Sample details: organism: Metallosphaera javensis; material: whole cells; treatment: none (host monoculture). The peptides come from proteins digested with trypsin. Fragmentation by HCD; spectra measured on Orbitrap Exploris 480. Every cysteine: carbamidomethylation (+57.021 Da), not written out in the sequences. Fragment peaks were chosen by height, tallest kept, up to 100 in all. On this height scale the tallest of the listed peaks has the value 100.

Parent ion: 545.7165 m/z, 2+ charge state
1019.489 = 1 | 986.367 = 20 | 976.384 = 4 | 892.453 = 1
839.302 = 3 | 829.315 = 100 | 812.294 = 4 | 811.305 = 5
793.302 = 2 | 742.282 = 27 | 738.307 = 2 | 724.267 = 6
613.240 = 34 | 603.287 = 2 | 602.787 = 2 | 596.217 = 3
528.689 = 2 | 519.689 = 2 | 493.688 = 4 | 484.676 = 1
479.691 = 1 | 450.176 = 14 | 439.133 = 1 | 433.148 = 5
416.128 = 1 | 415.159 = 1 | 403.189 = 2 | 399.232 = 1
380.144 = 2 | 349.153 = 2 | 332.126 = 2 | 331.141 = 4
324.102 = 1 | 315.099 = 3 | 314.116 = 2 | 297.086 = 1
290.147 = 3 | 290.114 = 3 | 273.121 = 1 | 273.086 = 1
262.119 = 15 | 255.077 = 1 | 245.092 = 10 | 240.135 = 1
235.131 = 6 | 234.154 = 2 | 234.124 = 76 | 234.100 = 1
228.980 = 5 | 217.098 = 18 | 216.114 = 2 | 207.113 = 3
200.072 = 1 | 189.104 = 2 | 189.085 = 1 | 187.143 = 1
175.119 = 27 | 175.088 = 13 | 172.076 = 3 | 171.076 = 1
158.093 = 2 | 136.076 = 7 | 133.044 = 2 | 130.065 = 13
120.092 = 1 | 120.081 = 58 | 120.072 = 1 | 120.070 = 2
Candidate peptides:
1. NFSEYCDR: 0.99
Mass error: -0.1 ppm
Share of listed intensity explained: 75%
Bond coverage: 7 of 7
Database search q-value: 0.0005
Neutral mass: 1089.418 Da
Residues whose order the peaks leave open: none
Annotated peaks: {"F immonium": 120.081, "C(cam) immonium": 133.044, "Y immonium": 136.076, "y1-NH3": 158.093, "y1": 175.119, "a2": 234.124, "b2-NH3": 245.092, "b2": 262.119, "y2-NH3": 273.121, "y2": 290.147, "YC internal": 324.102, "b3-H2O": 331.141, "b3-NH3": 332.126, "b3": 349.153, "SEY internal": 380.144, "y6^2": 415.159, "y3-NH3": 433.148, "y3": 450.176, "y7-H2O^2": 479.691, "y4-NH3": 596.217, "y4": 613.240, "y5-H2O": 724.267, "y5": 742.282, "y6-H2O": 811.305, "y6-NH3": 812.294, "y6": 829.315, "y7": 976.384}